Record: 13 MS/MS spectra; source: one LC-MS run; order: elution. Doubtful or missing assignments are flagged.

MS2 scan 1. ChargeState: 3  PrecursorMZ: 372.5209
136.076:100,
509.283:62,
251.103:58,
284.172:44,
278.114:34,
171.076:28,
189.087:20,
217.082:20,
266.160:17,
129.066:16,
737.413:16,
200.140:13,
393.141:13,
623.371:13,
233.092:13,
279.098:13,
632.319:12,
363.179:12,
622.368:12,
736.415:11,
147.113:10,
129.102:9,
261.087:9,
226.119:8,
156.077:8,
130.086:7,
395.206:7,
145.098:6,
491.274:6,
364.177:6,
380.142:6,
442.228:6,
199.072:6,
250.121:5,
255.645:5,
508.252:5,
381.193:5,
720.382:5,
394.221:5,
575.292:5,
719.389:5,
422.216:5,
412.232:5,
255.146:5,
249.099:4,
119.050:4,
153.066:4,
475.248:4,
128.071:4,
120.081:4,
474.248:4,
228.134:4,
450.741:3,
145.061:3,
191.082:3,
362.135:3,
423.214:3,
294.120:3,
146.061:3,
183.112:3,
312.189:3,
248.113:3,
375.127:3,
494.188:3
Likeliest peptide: TDYNLPQHK
Chance of being right: 99%
PTMs: none
Chemical formula: C49H74N14O16
Theoretical neutral mass: 1114.5407 Da
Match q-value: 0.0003
Observed mass: 1114.541 Da
Order not fixed by the main ion series: T1-D2
Explained peaks:
147.113: y1+
284.172: y2+
412.232: y3+
509.283: y4+
255.146: y4++
622.368: y5+
736.415: y6+
217.082: b2+
380.142: b3+
494.188: b4+
129.102: y1-H2O+
130.086: y1-NH3+
266.160: y2-H2O+
394.221: y3-H2O+
395.206: y3-NH3+
491.274: y4-H2O+
719.389: y6-NH3+
199.072: b2-H2O+
362.135: b3-H2O+
189.087: a2+
200.140: int NL-CO
226.119: int PQ
228.134: int NL
251.103: int DY-CO
278.114: int YN
279.098: int DY
363.179: int PQH
393.141: int DYN
136.076: immonium Y

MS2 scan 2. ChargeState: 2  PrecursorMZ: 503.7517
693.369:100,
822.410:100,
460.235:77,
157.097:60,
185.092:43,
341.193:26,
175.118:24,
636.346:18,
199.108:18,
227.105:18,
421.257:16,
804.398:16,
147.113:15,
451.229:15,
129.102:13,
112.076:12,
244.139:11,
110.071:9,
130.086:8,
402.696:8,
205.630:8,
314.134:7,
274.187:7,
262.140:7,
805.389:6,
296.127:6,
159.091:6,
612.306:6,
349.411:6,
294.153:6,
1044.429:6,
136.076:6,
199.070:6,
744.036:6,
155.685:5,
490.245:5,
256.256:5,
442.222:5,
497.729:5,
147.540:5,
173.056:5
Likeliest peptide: SPEGSQFVR
Chance of being right: 99%
PTMs: none
Chemical formula: C43H67N13O15
Theoretical neutral mass: 1005.4880 Da
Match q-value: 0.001
Observed mass: 1005.489 Da
Order not fixed by the main ion series: S5-Q6
Explained peaks:
175.118: y1+
274.187: y2+
421.257: y3+
636.346: y5+
693.369: y6+
822.410: y7+
460.235: y8++
185.092: b2+
314.134: b3+
804.398: y7-H2O+
805.389: y7-NH3+
451.229: y8-H2O++
296.127: b3-H2O+
157.097: a2+
199.108: int PE-CO
227.105: int PE

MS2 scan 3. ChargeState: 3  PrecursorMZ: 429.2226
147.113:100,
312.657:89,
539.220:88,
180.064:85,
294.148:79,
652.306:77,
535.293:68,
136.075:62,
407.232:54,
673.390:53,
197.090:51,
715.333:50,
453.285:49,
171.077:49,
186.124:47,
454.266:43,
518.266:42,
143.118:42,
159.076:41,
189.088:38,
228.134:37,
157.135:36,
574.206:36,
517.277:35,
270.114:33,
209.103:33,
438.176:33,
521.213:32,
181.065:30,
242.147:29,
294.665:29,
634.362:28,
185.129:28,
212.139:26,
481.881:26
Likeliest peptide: TDAHNIVQIM[Oxidation]K
Chance of being right: 99%
PTMs: oxidation on M10
Chemical formula: C54H92N16O18S
Theoretical neutral mass: 1284.6496 Da
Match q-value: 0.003
Species: Ramazzottius varieornatus
Observed mass: 1284.646 Da
Order not fixed by the main ion series: T1-N5
Explained peaks:
147.113: y1+
294.148: y2+
407.232: y3+
535.293: y4+
634.362: y5+
539.220: b5+
270.114: b5++
652.306: b6+
517.277: y4-H2O+
518.266: y4-NH3+
521.213: b5-H2O+
189.088: a2+
438.176: int DAHN

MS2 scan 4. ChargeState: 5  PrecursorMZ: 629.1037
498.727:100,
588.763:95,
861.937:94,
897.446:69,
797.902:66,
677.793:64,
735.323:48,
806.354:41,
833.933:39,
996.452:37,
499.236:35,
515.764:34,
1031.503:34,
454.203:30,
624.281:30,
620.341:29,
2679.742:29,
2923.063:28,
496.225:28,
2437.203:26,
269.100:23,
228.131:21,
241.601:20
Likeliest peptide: VAAVVDHTIHPNPAGDAGATAGGAGGAAGSHPHSN
Chance of being right: 90%
PTMs: none
Chemical formula: C131H201N45O46
Theoretical neutral mass: 3140.4772 Da
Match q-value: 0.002
Species: Ramazzottius varieornatus
Observed mass: 3140.482 Da
Order not fixed by the main ion series: V1-D16, A17-G18, G22-A24, G25-A27, G29-H31, P32-N35
Explained peaks:
454.203: y4+
735.323: y7+
806.354: y8+
496.225: y11++
588.763: y14++
624.281: y15++
797.902: b16++
861.937: b18++
897.446: b19++
1031.503: b23-H2O++

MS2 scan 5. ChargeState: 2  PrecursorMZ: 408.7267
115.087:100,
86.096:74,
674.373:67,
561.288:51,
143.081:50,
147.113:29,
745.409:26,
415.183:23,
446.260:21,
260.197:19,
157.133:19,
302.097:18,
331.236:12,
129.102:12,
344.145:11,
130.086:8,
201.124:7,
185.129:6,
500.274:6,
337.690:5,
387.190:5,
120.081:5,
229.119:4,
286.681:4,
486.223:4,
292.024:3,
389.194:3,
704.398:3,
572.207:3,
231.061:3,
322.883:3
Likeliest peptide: AALDDALK
Chance of being right: 99%
PTMs: none
Chemical formula: C35H61N9O13
Theoretical neutral mass: 815.4389 Da
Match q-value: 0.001
Species: Ramazzottius varieornatus
Observed mass: 815.439 Da
Order not fixed by the main ion series: none
Explained peaks:
147.113: y1+
260.197: y2+
331.236: y3+
446.260: y4+
561.288: y5+
674.373: y6+
337.690: y6++
745.409: y7+
143.081: b2+
486.223: b5+
129.102: y1-H2O+
130.086: y1-NH3+
115.087: a2+
157.133: int AL-CO
185.129: int AL
201.124: int LD-CO
229.119: int LD
231.061: int DD
302.097: int DDA
344.145: int LDD
415.183: int ALDD
86.096: immonium L/I

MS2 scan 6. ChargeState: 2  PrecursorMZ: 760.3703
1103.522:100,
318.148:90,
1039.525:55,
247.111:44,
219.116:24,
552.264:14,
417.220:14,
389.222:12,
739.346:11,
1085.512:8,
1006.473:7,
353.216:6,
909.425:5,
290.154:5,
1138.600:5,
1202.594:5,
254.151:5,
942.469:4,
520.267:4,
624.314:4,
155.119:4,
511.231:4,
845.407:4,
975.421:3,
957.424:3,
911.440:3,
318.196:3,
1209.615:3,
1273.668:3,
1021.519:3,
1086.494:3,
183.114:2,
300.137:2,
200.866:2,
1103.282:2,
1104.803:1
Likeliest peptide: M[Oxidation]VAVPPGMQIDAM[Oxidation]K
Chance of being right: 55%
Lower-ranked matches: M[Oxidation]VAVPPGM[Oxidation]QIDAMK, probability 35%
The site of the modification is ambiguous.
Species: Ramazzottius varieornatus
Observed mass: 1518.726 Da
Explained peaks (top candidate):
909.425: y8+
1006.473: y9+
1103.522: y10+
552.264: y10++
1202.594: y11+
247.111: b2+
318.148: b3+
417.220: b4+
942.469: y9-CH4SO+
1039.525: y10-CH4SO+
1085.512: y10-H2O+
1086.494: y10-NH3+
520.267: y10-CH4SO++
1138.600: y11-CH4SO+
183.114: b2-CH4SO+
254.151: b3-CH4SO+
300.137: b3-H2O+
353.216: b4-CH4SO+
219.116: a2+
290.154: a3+
389.222: a4+
511.231: int PPGMQ
624.314: int PPGMQI

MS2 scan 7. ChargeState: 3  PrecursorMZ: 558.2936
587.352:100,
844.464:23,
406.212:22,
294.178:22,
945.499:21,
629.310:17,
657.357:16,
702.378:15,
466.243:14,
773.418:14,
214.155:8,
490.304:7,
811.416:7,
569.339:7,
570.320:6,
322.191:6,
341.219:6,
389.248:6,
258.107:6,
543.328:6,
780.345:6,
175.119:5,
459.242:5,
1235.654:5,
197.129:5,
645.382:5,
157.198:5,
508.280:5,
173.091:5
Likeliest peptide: QIVQC[Carbamidomethyl]VTAADPTTLR
Chance of being right: 99%
PTMs: carbamidomethylation on C5
Chemical formula: C70H121N21O24S
Theoretical neutral mass: 1671.8614 Da
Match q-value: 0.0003
Species: Ramazzottius varieornatus
Observed mass: 1671.859 Da
Order not fixed by the main ion series: Q1-V3, Q4-C5, T13-L14
Explained peaks:
175.119: y1+
389.248: y3+
490.304: y4+
587.352: y5+
294.178: y5++
702.378: y6+
773.418: y7+
844.464: y8+
945.499: y9+
341.219: b3+
629.310: b5+
569.339: y5-H2O+
570.320: y5-NH3+
811.416: b7-H2O+
214.155: a2+
173.091: int TA
258.107: int AAD

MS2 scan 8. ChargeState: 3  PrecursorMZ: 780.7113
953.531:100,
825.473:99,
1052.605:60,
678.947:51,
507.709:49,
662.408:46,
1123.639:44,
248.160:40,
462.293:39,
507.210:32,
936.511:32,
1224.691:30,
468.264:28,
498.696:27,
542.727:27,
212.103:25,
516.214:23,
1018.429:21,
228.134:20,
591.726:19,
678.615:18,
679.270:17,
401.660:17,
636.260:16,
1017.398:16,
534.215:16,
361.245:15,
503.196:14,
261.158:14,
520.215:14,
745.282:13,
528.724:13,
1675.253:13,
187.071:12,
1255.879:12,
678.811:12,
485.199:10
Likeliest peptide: DAPNSGM[Oxidation]QNGQTAVQYTVTLTK
Chance of being right: 99%
PTMs: oxidation on M7
Chemical formula: C97H158N28O37S
Theoretical neutral mass: 2339.1063 Da
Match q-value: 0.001
Species: Ramazzottius varieornatus
Observed mass: 2339.112 Da
Order not fixed by the main ion series: D1-A2, P3-S5, G6-Q11, T17-V18, T21-K22
Explained peaks:
248.160: y2+
361.245: y3+
462.293: y4+
662.408: y6+
825.473: y7+
953.531: y8+
1052.605: y9+
1123.639: y10+
1224.691: y11+
187.071: b2+
485.199: b5+
936.511: y8-NH3+
468.264: y8-H2O++
212.103: int PN
228.134: int VQ
503.196: int PNSGM[Oxidation]

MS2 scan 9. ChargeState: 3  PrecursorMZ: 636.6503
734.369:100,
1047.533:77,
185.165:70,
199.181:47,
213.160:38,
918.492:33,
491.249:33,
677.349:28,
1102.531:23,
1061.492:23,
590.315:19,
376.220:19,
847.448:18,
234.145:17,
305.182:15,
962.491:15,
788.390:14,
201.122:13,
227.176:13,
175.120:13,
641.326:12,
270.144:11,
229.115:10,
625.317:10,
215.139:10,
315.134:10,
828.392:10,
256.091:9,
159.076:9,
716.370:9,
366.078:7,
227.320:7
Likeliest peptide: LVAQDNFGTDLGSVDAASK
Chance of being right: 99%
PTMs: none
Chemical formula: C81H130N22O31
Theoretical neutral mass: 1906.9272 Da
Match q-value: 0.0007
Observed mass: 1906.929 Da
Order not fixed by the main ion series: L1-V2, A3-N6, G8-T9, S18-K19
Explained peaks:
234.145: y2+
305.182: y3+
376.220: y4+
491.249: y5+
590.315: y6+
677.349: y7+
734.369: y8+
847.448: y9+
962.491: y10+
213.160: b2+
641.326: b6+
788.390: b7+
1061.492: b10+
1102.531: y12-H2O+
828.392: b8-NH3+
185.165: a2+
159.076: int GT

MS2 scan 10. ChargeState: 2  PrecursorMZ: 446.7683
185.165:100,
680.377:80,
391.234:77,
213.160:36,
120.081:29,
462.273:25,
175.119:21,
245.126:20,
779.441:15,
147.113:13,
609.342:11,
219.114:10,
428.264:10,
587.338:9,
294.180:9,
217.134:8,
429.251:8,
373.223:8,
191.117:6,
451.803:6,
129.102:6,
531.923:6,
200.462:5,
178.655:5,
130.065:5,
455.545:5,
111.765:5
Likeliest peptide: LVAFAPFK
Chance of being right: 99%
PTMs: none
Chemical formula: C46H69N9O9
Theoretical neutral mass: 891.5218 Da
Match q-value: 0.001
Observed mass: 891.522 Da
Order not fixed by the main ion series: none
Explained peaks:
147.113: y1+
294.180: y2+
391.234: y3+
462.273: y4+
609.342: y5+
680.377: y6+
779.441: y7+
213.160: b2+
129.102: y1-H2O+
373.223: y3-H2O+
185.165: a2+
191.117: int AF-CO
219.114: int AF
120.081: immonium F

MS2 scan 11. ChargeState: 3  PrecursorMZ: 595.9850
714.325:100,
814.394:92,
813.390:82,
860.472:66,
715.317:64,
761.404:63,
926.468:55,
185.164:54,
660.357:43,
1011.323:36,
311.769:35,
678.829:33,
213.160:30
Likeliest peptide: SGHIGDFVIVTEEAIAK
Chance of being right: 90%
PTMs: none
Chemical formula: C80H128N20O26
Theoretical neutral mass: 1784.9309 Da
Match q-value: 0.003
Species: Ramazzottius varieornatus
Observed mass: 1784.933 Da
Order not fixed by the main ion series: S1-F7, E12-K17
Explained peaks:
660.357: y6+
761.404: y7+
860.472: y8+
714.325: b7+
813.390: b8+
926.468: b9+
185.164: int VI-CO
213.160: int VI

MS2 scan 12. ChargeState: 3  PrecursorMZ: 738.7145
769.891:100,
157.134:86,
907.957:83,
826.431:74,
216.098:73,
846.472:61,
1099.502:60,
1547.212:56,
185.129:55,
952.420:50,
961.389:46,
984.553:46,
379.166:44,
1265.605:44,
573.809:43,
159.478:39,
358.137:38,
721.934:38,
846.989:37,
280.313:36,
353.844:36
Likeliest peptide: ALSQYLGGVILFHETM[Oxidation]YQK
Chance of being right: 90%
PTMs: oxidation on M16
Chemical formula: C102H156N24O29S
Theoretical neutral mass: 2213.1191 Da
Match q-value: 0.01
Species: Ramazzottius varieornatus
Observed mass: 2213.122 Da
Order not fixed by the main ion series: A1-L2, S3-Q4, G7-L11, H13-K19
Explained peaks:
952.420: y7+
1099.502: y8+
769.891: y13++
826.431: y14++
907.957: y15++
185.129: b2+
984.553: b10-H2O+
157.134: a2+
216.098: int SQ

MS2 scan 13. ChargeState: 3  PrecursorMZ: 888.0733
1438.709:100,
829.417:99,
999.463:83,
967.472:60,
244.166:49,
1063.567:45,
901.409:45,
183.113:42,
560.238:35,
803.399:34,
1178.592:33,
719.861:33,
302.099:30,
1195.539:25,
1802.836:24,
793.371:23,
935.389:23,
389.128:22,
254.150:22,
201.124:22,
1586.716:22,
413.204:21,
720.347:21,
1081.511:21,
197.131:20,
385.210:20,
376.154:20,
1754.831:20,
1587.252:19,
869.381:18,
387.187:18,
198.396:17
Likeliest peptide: LSADDYPVTDM[Oxidation]PYDFLSSTHFPK
Chance of being right: 90%
PTMs: oxidation on M11
Chemical formula: C121H172N26O40S
Theoretical neutral mass: 2661.1945 Da
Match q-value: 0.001
Species: Ramazzottius varieornatus
Observed mass: 2661.198 Da
Order not fixed by the main ion series: L1-S2, A3-D4, D5-Y6, P7-V8, T9-D10, P12-Y13, F15-L16, S17-F21, P22-K23
Explained peaks:
244.166: y2+
803.399: y7+
1063.567: y9+
1178.592: y10+
1438.709: y12+
719.861: y12++
793.371: y13++
901.409: y15++
999.463: y17++
201.124: b2+
387.187: b4+
967.472: y17-CH4SO++
183.113: b2-H2O+
254.150: b3-H2O+
197.131: int PV
302.099: int ADD
376.154: int DYP
413.204: int PVTD
560.238: int PVTDM[Oxidation]

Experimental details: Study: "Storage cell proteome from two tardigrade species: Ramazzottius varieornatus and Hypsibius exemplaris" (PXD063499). The study's record names Ramazzottius varieornatus and Hypsibius exemplaris. Sample details: material: storage cells; treatment: starved 48 h. Proteins were proteolysed with trypsin. Acquired on Orbitrap Exploris 480 with HCD.